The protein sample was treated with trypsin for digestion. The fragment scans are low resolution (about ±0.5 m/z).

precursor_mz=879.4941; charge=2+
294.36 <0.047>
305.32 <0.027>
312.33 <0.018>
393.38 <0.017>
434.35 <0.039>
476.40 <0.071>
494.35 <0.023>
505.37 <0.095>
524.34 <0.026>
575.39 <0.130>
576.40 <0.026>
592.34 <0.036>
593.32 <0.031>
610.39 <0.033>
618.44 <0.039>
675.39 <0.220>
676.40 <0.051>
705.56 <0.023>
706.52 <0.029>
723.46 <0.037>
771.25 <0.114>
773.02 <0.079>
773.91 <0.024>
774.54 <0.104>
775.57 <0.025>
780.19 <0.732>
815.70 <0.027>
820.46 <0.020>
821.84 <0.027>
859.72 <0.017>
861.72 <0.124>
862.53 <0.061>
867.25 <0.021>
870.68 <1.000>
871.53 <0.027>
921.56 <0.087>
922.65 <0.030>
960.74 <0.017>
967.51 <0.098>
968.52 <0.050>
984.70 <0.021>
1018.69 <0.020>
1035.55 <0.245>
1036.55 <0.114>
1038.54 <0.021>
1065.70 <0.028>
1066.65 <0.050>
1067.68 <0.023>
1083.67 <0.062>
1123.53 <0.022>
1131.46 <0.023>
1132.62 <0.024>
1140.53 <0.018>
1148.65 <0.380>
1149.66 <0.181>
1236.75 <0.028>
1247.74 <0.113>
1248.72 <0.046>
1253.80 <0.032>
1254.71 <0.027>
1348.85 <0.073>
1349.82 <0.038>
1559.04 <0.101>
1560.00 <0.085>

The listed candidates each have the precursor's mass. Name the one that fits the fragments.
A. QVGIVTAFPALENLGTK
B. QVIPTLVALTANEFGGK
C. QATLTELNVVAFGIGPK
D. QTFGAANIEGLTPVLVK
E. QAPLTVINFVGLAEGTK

(E)
b and y ions matched: 4 for A, 3 for B, 6 for C, 6 for D and 20 for E.

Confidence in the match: firm
Peak assignments:
| m/z | ion |
|---|---|
| 305.32 | y3 |
| 434.35 | y4 |
| 505.37 | y5 |
| 618.44 | y6 |
| 675.39 | y7 |
| 774.54 | y8 |
| 921.56 | y9 |
| 1035.55 | y10 |
| 1148.65 | y11 |
| 1247.74 | y12 |
| 1348.85 | y13 |
| 1559.04 | y15 |
| 780.19 | y15++ |
| 815.70 | y16++ |
| 610.39 | b6 |
| 723.46 | b7 |
| 984.70 | b9 |
| 1083.67 | b10 |
| 1253.80 | b12 |
| 771.25 | y15-H2O++ |
| 494.35 | b5-NH3 |
| 592.34 | b6-H2O |
| 705.56 | b7-H2O |
| 706.52 | b7-NH3 |
| 820.46 | b8-NH3 |
| 967.51 | b9-NH3 |
| 1065.70 | b10-H2O |
| 1066.65 | b10-NH3 |
| 1236.75 | b12-NH3 |
| 870.68 | precursor-H2O++ |
| 676.40 | y7 isotope |
| 775.57 | y8 isotope |
| 922.65 | y9 isotope |
| 968.52 | b9-NH3 isotope |
| 1036.55 | y10 isotope |
| 1067.68 | b10-NH3 isotope |
| 1149.66 | y11 isotope |
| 1248.72 | y12 isotope |
| 1254.71 | b12 isotope |
| 1349.82 | y13 isotope |
| 1560.00 | y15 isotope |